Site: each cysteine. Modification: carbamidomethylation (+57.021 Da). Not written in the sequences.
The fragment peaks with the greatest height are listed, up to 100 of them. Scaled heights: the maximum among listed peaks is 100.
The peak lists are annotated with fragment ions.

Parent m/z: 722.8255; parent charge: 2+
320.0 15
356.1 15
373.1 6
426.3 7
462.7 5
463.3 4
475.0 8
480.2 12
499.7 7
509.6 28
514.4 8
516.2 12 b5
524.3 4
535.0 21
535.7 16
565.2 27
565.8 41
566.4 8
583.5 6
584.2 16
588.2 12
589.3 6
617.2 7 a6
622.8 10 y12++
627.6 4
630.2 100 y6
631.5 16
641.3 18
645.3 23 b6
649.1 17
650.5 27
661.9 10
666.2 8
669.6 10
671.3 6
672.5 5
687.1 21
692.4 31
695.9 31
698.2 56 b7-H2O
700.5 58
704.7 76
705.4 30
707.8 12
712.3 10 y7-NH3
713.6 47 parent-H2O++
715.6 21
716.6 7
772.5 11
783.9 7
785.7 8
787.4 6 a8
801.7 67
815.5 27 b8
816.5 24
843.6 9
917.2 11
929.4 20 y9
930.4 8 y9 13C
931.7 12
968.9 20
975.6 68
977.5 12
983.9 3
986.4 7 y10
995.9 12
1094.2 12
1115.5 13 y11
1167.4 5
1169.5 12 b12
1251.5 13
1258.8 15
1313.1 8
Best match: EAEEGEAVPADAEK, confident, 99%
PTMs: none | Formula: C59H93N15O27 | Monoisotopic mass: 1443.6365 Da | Precursor error: -0.1 ppm | Share of listed intensity explained: 26% | Backbone bonds with an ion: 7 of 13 | Protein match: 40S ribosomal protein S8 (KP509_12G096700, A0A8T2TLE0)

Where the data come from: The sample derives from Ceratopteris richardii. Sample conditions: run type: fraction series; material: frond extract; extract: native extract, size exclusion chromatography. Peptides were produced with trypsin as the protease. The spectra were recorded on Orbitrap Fusion. Fragment masses are of low resolution, good to about 0.5 m/z.